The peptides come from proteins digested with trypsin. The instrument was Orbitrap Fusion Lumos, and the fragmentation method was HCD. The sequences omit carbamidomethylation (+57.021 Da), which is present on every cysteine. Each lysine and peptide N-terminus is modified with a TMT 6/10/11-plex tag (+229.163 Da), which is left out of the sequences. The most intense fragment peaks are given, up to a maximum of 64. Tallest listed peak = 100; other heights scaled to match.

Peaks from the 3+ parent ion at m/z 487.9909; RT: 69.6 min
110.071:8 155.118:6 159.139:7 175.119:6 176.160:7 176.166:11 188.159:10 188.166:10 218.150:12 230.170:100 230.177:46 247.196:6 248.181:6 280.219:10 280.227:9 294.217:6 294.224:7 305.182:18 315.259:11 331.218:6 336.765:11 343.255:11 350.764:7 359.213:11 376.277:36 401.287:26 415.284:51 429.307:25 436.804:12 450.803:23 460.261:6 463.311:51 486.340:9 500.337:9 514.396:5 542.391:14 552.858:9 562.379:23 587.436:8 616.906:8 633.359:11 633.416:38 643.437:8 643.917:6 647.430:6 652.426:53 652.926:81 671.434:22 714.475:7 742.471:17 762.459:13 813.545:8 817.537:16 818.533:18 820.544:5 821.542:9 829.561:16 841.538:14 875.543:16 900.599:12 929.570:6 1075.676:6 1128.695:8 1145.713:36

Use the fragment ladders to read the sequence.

Precursor m/z = 487.9909, charge = 3+, neutral mass = 1460.951 Da.

y series, read from the C-terminus, starting from water plus a proton (19.018):
y1 376.277: +357.259 = K(+229.16)
y2 463.311: +87.034 = S
y3 562.379: +99.068 = V
y4 633.416: +71.037 = A
y5 762.459: +129.043 = E
y6 875.543: +113.084 = L/I
Last y ion to whole peptide (MH+): 586.42 = K(+229.16) with the terminal +229.16

b ions, from the N-terminus, starting at a proton (1.007):
b1 587.436: +586.429 = K(+229.16) with the terminal +229.16
b3 829.561: +242.125 = a gap that may be E + L/I (this step gives no order)
b4 900.599: +71.038 = A
Final b -> MH+ less water: 543.35 = a gap that may be K(+229.16) + W (this step gives no order)

The peptide in the match is KLEAVSK, at 1460.953 Da by calculation. Note that the steps do not separate L from I.

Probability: 99%
Matched peaks: 230.170 [tag ion], 294.217 [b1²⁺], 350.764 [b2²⁺], 376.277 [y1], 415.284 [b3²⁺], 450.803 [b4²⁺], 463.311 [y2], 500.337 [b5²⁺], 562.379 [y3], 587.436 [b1], 633.416 [y4], 762.459 [y5], 829.561 [b3], 875.543 [y6], 900.599 [b4]